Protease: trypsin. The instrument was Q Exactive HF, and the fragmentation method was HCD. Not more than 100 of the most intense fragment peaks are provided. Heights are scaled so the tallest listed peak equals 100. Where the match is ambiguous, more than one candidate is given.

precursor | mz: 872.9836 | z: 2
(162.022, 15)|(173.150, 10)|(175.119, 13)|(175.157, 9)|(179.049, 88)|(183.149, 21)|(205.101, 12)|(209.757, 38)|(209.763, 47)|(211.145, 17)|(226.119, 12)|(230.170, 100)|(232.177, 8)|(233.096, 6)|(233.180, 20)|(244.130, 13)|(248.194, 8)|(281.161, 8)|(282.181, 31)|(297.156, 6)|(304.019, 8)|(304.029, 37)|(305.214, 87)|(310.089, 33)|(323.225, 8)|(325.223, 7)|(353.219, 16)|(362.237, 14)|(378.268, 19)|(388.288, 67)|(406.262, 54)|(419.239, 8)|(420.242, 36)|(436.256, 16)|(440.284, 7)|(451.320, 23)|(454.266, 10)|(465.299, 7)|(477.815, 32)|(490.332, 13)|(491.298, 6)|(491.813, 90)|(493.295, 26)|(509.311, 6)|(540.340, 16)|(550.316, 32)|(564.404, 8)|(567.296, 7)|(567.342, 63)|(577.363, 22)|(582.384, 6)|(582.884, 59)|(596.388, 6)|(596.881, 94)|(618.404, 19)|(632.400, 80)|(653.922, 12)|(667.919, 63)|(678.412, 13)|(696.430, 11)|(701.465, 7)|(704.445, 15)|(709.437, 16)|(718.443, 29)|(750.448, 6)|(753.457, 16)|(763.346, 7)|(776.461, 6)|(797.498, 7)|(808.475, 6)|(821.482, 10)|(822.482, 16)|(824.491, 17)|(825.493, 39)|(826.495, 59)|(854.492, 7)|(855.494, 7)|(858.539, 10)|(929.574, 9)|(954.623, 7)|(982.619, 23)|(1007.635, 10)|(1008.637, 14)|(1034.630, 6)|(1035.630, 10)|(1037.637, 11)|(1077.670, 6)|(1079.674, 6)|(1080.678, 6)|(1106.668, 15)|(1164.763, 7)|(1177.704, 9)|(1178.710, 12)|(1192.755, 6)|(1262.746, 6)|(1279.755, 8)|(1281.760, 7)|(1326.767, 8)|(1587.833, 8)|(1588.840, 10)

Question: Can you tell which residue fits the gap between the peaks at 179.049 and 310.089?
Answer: Difference 131.040, in line with methionine (M) (residue mass 131.040).

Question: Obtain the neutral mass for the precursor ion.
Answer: Taking the proton mass 1.00728 off the m/z and then multiplying by 2 gives 1743.953 Da.

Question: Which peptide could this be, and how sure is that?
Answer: (tmtpro)-TSGK(tmtpro)PIAATMC(cam) - very high

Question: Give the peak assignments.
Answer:
179.049 y1 +C(cam)
310.089 y2 +M
763.346 y7
406.262 b1 +(tmtpro)-T
493.295 b2 +S
550.316 b3 +G
982.619 b4 +K(tmtpro)
1079.674 b5 +P
540.340 b5 2+
1192.755 b6 +I
596.881 b6 2+
632.400 b7 2+ +A
667.919 b8 2+ +A
718.443 b9 2+ +T
709.437 b9-H2O 2+
378.268 a1
465.299 a2
954.623 a4
1164.763 a6
226.119 internal-AAT-H2O
244.130 internal-AAT
282.181 internal-PIA
353.219 internal-PIAA
454.266 internal-PIAAT
577.363 internal-SGK(tmtpro)
305.214 tag ion
1080.678 b5 isotope

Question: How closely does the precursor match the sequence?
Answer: A theoretical m/z of 872.9827 puts the error at +1.0 ppm.

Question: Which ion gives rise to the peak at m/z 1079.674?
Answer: m/z 1079.674 is identified as b5, representing the first 5 residues (TSGKP), charge 1+.